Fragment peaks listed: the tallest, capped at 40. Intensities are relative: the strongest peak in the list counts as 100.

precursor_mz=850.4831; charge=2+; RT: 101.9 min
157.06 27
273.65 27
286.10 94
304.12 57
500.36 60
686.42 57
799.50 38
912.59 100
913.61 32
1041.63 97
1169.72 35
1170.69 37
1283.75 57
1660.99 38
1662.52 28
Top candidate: SSELNKELLADLIVR
Estimated confidence: secure
Runners-up: none found
PTMs: none
Error: +0.0 ppm
Bonds covered: 8 of 14
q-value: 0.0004
Protein: Thermosome subunit 2 (cct2, O30560)
Protein's organism: Haloferax volcanii
Neutral mass: 1698.952 Da
Annotation:
157.06  b2-H2O
286.10  b3-H2O
304.12  b3
500.36  y4
686.42  y6
799.50  y7
912.59  y8
1041.63  y9
1169.72  y10
1283.75  y11

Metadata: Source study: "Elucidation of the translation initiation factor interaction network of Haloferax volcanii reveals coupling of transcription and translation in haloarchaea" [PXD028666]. Material from Haloferax volcanii was analysed. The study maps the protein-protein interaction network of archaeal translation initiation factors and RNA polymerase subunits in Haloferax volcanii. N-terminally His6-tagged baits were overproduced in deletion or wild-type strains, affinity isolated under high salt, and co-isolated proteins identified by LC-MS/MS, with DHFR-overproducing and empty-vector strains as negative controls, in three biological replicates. Conditions of this sample: material: cytoplasmic extract, nickel affinity eluate; extract: His6-tag co-affinity isolation, tryptic digest. Cleavage enzyme: trypsin. Acquired on LTQ Orbitrap Velos with HCD.